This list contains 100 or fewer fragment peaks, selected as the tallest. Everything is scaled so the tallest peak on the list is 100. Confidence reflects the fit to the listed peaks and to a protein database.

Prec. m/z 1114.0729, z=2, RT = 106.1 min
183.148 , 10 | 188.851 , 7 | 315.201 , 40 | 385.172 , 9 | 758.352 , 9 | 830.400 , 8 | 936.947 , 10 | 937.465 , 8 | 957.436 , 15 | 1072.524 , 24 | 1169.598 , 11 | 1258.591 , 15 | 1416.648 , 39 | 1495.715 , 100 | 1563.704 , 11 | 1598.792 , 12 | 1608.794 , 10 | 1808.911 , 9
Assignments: y3 +PAK (315.201), y9 (830.400), y11 +LE (1072.524), y13 +GE (1258.591), y15 +SA (1416.648), y16 +M(+15.99) (1563.704), y19++ +PIV (936.947)
Leading candidate: LGIAPIVM(+15.99)SAGELESGNAGEPAK
Estimated confidence: fairly high
Modifications: oxidation on M8 | Chemical formula: C95H159N25O34S | Precursor mass error: +5.0 ppm | Explained intensity: 43% | Cleavages seen: 7 of 22 | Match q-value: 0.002 | Measured neutral mass: 2226.131 Da | Residues whose order the peaks leave open: L1-A4, P5-V7, S9-A10, G11-E12, L13-E14, S15-E20, P21-K23

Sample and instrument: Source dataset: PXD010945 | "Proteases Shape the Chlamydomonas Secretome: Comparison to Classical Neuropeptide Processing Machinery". Derived from Chlamydomonas reinhardtii. Experimental condition: material: soluble secretome of mating gametes; extract: SDS-PAGE gel slice, tryptic digest. The proteins underwent trypsin digestion. The peptides were measured on Orbitrap Fusion.